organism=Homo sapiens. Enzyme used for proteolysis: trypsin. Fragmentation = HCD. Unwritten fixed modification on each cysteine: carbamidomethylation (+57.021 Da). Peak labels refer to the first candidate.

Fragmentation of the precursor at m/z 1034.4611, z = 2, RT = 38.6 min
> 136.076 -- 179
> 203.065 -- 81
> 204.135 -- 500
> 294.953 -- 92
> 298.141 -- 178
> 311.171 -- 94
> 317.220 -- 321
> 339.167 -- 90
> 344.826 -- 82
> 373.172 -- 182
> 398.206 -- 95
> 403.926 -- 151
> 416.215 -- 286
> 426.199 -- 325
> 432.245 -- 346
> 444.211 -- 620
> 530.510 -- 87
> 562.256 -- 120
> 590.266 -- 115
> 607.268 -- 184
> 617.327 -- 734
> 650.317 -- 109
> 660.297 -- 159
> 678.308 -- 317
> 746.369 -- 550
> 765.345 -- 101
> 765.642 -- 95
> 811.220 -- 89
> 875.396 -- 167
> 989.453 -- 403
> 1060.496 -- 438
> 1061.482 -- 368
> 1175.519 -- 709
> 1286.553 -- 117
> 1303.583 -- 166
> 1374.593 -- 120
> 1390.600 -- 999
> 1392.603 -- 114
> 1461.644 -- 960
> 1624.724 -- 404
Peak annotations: y2 (204.135), y3 (317.220), y4 (432.245), y6 (617.327), y7 (746.369), y8 (875.396), y9 (989.453), y10 (1060.496), y11 (1175.519), y12 (1303.583), y13 (1390.600), y14 (1461.644), y15 (1624.724), b2 (203.065), b4 (373.172), b5 (444.211), b6 (607.268), b7 (678.308), b8 (765.345), y12-NH3 (1286.553), b3-H2O (298.141), b5-H2O (426.199), b7-H2O (660.297), a5 (416.215), a7 (650.317), Y immonium (136.076)
Matches:
#1 DSLGAYASQDANEQ(+0.98)GQDLGK [very strong]
Modified residues: deamidation on Q14
Chemical formula: C84H130N24O37
Theoretical neutral mass: 2066.9029 Da
Share of listed intensity explained: 85%
Bond coverage: 15 of 19
Species: Homo sapiens
Measured neutral mass: 2066.908 Da